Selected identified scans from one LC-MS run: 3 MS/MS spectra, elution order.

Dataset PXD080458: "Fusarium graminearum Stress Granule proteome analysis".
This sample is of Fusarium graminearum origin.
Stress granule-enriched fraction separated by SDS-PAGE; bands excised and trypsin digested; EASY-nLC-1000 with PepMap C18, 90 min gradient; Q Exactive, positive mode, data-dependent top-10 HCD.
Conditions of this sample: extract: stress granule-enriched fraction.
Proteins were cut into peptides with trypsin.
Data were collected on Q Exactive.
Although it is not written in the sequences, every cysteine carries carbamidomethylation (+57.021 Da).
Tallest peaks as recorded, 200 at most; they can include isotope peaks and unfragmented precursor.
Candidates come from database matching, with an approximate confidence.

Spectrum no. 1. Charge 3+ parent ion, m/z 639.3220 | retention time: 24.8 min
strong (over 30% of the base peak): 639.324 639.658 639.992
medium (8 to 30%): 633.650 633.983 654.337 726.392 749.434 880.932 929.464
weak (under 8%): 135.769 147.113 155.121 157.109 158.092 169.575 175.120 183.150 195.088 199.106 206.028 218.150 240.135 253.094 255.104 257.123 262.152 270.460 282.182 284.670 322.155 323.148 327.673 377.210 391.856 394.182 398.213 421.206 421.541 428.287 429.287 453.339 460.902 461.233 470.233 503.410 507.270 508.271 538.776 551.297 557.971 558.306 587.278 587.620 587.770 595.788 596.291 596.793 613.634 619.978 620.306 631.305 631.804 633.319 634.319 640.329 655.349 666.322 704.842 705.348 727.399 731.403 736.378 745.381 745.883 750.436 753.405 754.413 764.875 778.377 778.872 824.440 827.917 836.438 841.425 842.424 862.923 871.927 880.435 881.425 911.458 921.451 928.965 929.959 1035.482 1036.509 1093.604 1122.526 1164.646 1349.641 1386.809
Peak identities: [(157.109, "y1-H2O"), (158.092, "y1-NH3"), (175.120, "y1"), (262.152, "y2"), (284.670, "b5++"), (421.206, "y7++"), (461.233, "b9-NH3++"), (470.233, "RPES internal"), (551.297, "b5-NH3"), (587.278, "b11-NH3++"), (595.788, "b11++"), (596.291, "b11++ M+1"), (596.793, "b11++ M+2"), (631.305, "b12++"), (631.804, "b12++ M+1"), (633.319, "prec-H2O+++"), (633.650, "prec-NH3+++"), (633.983, "prec-NH3+++ M+1"), (634.319, "prec-NH3+++ M+2"), (639.324, "prec+++"), (655.349, "y5"), (704.842, "b13++"), (705.348, "b13++ M+1"), (726.392, "y6"), (727.399, "y6 M+1"), (778.377, "b14++"), (778.872, "b14++ M+1"), (827.917, "b15++"), (841.425, "y7"), (842.424, "y7 M+1"), (862.923, "b16-NH3++"), (871.927, "y16-NH3++"), (880.435, "y16++"), (880.932, "y16++ M+1"), (921.451, "b9-NH3"), (1035.482, "y9"), (1122.526, "y10")]
Candidate sequences:
* RPSARPESGHDAFFVSR	confident
Bonds covered: 11 of 16; From protein: PPM-type phosphatase domain-containing protein (FUG_LOCUS472481, A0A4E9EHS7)
Apparently also in the isolation window: HGQALFVASEKPSHPIAK, charge 3, m/z 639.68; its peaks: y1 147.113, b2 195.088, y2 218.150, b3 323.148, b4 394.182, y4 428.287, b5 507.270, b6 654.337, y7 749.434, b7 753.405, b8 824.440, y10 1093.604, y11 1164.646

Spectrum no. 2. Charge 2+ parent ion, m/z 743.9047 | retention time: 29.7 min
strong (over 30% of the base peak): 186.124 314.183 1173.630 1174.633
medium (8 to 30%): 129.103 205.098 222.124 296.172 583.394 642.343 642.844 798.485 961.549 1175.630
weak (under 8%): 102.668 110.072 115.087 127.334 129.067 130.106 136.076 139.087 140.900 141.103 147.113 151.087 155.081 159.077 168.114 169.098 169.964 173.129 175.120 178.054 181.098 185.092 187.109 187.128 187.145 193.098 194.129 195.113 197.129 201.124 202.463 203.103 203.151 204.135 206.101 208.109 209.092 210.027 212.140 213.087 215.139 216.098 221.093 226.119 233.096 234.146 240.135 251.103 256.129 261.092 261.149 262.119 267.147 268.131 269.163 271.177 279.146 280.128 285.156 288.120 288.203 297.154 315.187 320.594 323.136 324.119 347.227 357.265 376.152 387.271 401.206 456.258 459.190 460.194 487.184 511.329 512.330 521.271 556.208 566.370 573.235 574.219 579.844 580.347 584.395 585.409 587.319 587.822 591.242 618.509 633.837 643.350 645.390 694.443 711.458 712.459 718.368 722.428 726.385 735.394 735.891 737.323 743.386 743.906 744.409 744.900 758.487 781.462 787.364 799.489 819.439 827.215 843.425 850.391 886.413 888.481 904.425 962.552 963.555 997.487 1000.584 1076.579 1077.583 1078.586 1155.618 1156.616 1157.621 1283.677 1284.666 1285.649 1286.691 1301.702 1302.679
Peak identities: [(136.076, "immonium Y"), (168.114, "b2-H2O"), (169.098, "b2-NH3"), (175.120, "y1"), (185.092, "PD-CO internal"), (186.124, "b2"), (187.128, "b2 M+1"), (197.129, "PV internal"), (213.087, "PD internal"), (216.098, "SQ internal"), (226.119, "QP internal"), (251.103, "YS internal"), (271.177, "y2-NH3"), (288.203, "y2"), (296.172, "b3-H2O"), (297.154, "b3-NH3"), (314.183, "b3"), (315.187, "b3 M+1"), (376.152, "PDY internal"), (387.271, "y3"), (566.370, "y5-NH3"), (583.394, "y5"), (584.395, "y5 M+1"), (587.319, "y10++"), (587.822, "y10++ M+1"), (591.242, "PDYSQ internal"), (642.343, "y11-H2O++"), (642.844, "y11-H2O++ M+1"), (643.350, "y11-H2O++ M+2"), (711.458, "y6"), (712.459, "y6 M+1"), (735.394, "prec-NH3++"), (735.891, "prec-NH3++ M+1"), (743.906, "prec++"), (744.409, "prec++ M+1"), (781.462, "y7-NH3"), (798.485, "y7"), (799.489, "y7 M+1"), (886.413, "b8-H2O"), (904.425, "b8"), (961.549, "y8"), (962.552, "y8 M+1"), (963.555, "y8 M+2"), (1076.579, "y9"), (1077.583, "y9 M+1"), (1078.586, "y9 M+2"), (1155.618, "y10-H2O"), (1173.630, "y10"), (1174.633, "y10 M+1"), (1175.630, "y10 M+2"), (1283.677, "y11-H2O"), (1284.666, "y11-NH3")]
Candidate sequences:
* GKQPDYSQPVVLR	confident
Bonds covered: 10 of 12; From protein: Ribosome-interacting GTPase 1 (FUG_LOCUS122124, A0A4E9D638)

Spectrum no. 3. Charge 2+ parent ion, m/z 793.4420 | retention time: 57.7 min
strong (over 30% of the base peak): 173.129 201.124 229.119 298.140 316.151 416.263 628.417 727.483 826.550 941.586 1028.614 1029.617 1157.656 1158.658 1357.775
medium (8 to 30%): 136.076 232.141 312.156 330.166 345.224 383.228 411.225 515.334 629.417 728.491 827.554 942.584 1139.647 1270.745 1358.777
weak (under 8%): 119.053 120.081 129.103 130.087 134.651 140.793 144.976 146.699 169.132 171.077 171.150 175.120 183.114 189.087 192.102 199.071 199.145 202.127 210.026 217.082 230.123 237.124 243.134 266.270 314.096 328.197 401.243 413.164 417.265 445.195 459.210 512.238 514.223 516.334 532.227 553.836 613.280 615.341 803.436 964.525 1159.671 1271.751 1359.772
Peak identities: [(171.150, "VV-CO internal"), (175.120, "y1"), (189.087, "ES-CO internal"), (199.071, "ES-H2O internal"), (199.145, "VV internal"), (201.124, "a2"), (202.127, "a2 M+1"), (217.082, "ES internal"), (229.119, "b2"), (230.123, "b2 M+1"), (232.141, "y2"), (243.134, "IE internal"), (298.140, "b3-H2O"), (312.156, "ESI-H2O internal"), (316.151, "b3"), (328.197, "y3-NH3"), (330.166, "ESI internal"), (345.224, "y3"), (411.225, "b4-H2O"), (416.263, "y4"), (417.265, "y4 M+1"), (445.195, "IESD internal"), (459.210, "ESIE internal"), (515.334, "y5"), (516.334, "y5 M+1"), (628.417, "y6"), (629.417, "y6 M+1"), (727.483, "y7"), (728.491, "y7 M+1"), (826.550, "y8"), (827.554, "y8 M+1"), (941.586, "y9"), (942.584, "y9 M+1"), (1028.614, "y10"), (1029.617, "y10 M+1"), (1139.647, "y11-H2O"), (1157.656, "y11"), (1158.658, "y11 M+1"), (1270.745, "y12"), (1271.751, "y12 M+1"), (1357.775, "y13"), (1358.777, "y13 M+1"), (1359.772, "y13 M+2")]
Candidate sequences:
* VESIESDVVLVAIGR	confident
Bonds covered: 13 of 14; From protein: Dihydrolipoyl dehydrogenase (FUG_LOCUS350151, A0A4V6J6T5)